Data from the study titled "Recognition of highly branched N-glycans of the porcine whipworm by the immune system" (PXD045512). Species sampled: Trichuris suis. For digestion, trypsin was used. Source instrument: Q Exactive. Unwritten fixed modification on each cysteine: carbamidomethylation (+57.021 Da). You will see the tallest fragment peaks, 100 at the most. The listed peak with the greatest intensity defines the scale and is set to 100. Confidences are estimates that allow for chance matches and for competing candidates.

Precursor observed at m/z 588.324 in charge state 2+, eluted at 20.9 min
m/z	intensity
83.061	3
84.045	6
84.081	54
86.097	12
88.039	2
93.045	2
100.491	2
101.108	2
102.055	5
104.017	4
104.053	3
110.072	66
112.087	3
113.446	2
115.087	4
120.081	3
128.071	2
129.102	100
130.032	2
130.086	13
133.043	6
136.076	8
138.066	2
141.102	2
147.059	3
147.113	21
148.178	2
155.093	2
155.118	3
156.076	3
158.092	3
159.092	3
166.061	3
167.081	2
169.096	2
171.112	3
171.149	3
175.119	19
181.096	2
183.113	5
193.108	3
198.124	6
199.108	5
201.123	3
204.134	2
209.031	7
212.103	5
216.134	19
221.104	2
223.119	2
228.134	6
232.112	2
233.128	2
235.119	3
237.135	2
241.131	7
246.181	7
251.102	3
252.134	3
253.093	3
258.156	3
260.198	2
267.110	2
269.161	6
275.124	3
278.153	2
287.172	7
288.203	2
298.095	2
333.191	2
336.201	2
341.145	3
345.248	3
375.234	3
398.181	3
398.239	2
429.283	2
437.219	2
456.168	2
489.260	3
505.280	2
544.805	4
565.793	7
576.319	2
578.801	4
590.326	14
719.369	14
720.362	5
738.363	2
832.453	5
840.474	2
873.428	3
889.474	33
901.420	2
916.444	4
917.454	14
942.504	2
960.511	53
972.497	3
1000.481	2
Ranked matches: {"SKAGLESQISR": 0.99}
Calculated monoisotopic mass: 1174.6306 Da
Explained intensity: 39%
Bond coverage: 8 of 10
Protein match: Intermediate filament tail domain protein (M513_03707, A0A085NGU4)
Position in protein: 176-186
Species: Trichuris suis
Order taken from the database: S7-Q8, I9-S10
Ions assigned:
Imm-E-H2O 84.045
Imm-K-NH3 84.081
Imm-L/I 86.097
Imm-K 101.108
Imm-E 102.055
Imm-R-NH3 112.087
y1-NH3 158.092
y1 175.119
b2-H2O 198.124
b2-NH3 199.108
b2 216.134
b3-H2O 269.161
b3 287.172
y3 375.234
y10^2 544.805
y5 590.326
y6 719.369
y7 832.453
y8 889.474
y9-H2O 942.504
y9 960.511